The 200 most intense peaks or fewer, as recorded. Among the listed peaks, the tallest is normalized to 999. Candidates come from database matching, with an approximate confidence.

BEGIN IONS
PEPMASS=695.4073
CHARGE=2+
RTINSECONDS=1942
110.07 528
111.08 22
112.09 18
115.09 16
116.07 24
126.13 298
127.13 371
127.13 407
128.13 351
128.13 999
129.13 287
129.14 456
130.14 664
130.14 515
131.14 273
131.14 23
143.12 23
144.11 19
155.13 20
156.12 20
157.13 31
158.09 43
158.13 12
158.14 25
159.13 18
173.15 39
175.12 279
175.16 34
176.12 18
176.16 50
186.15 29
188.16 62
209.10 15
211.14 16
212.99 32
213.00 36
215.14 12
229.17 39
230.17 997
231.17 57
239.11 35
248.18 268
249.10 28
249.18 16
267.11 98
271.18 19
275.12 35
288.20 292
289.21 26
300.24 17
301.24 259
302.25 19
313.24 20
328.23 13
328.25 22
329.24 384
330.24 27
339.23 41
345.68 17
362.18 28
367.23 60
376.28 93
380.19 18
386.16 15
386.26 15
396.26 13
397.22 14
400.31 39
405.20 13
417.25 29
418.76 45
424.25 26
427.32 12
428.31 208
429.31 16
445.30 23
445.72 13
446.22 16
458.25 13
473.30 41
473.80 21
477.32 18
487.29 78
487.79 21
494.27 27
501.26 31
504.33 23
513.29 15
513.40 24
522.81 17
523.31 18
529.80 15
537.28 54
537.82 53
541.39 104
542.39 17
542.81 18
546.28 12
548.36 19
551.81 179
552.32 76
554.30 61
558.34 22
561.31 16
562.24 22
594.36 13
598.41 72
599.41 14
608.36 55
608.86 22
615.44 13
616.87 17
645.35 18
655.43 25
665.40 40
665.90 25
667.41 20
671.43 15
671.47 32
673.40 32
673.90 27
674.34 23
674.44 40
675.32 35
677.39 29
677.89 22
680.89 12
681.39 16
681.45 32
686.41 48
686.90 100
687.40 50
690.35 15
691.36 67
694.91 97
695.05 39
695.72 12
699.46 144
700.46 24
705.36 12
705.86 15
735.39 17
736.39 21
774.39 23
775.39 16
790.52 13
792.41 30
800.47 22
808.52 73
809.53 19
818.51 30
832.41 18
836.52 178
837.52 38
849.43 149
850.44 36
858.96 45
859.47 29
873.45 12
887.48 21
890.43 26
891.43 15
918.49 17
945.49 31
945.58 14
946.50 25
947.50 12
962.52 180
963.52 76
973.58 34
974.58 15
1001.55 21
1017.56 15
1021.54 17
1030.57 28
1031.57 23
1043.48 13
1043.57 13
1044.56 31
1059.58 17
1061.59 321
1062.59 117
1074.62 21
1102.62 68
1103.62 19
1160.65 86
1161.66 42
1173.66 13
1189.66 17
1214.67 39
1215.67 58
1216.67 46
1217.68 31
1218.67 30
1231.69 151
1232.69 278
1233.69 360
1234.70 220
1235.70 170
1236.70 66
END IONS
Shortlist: {"[TMT6plex]-VVLGTHHELR": 0.99}
Chemical formula: C59[13C]4H105N18[15N]O16
Monoisotopic mass: 1388.8091 Da
Matched intensity: 72%
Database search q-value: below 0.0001
Neutral mass: 1388.800 Da
Order not fixed by the main ion series: none
Labelled peaks:
reporter	128.13
intact tag	230.17
reporter	130.14
Imm-H	110.07
reporter	130.14
reporter	129.14
reporter	127.13
b1	329.24
reporter	127.13
reporter	128.13
y9	1061.59
reporter	126.13
y2	288.20
reporter	129.13
y1	175.12
reporter	131.14
a1	301.24
b2	428.31
y8	962.52
b8++	551.81
b6	836.52
y7	849.43
b5	699.46
y9 M+1	1062.59
b3	541.39
precursor-NH3++	686.90
internal HE	267.11
b7++	487.29
b8++ M+1	552.32
y8 M+1	963.52
a6	808.52
b4	598.41
b8	1102.62
y5	691.36
y4	554.30
intact tag M+1	231.17
b9++	608.36
y4-NH3	537.28
precursor-NH3++ M+1	687.40
precursor-H2O++	686.41
b6++	418.76
y1-NH3	158.09
a2	400.31
b6 M+1	837.52
y7 M+1	850.44
internal HH	275.12
internal TH	239.11
b7	973.58
a5	671.47
b5-H2O	681.45
y8-NH3	945.49
y9-NH3	1044.56
b6-H2O	818.51
y6	792.41
y3	417.25
internal HEL-H2O	362.18
internal HE-H2O	249.10
b1 M+1	330.24
y2 M+1	289.21
y8-NH3 M+1	946.50
b5 M+1	700.46
a3	513.40
y5-NH3	674.34
reporter	131.14
Imm-H M+1	111.08
b9++ M+1	608.86
a8	1074.62
b7++ M+1	487.79
b8 M+1	1103.62
a1 M+1	302.25
y2-NH3	271.18
a6 M+1	809.53
b8-H2O++	542.81
internal HEL	380.19
Imm-R-NH3	112.09
y7-NH3	832.41
y1 M+1	176.12
b3 M+1	542.39
b2 M+1	429.31
b7 M+1	974.58
b4 M+1	599.41
a7	945.58
y9-H2O	1043.57
y8-NH3 M+2	947.50

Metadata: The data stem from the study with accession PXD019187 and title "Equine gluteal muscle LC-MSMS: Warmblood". The specimen is from Equus caballus. Protein digestion was performed with trypsin. MS/MS acquired on Q Exactive HF.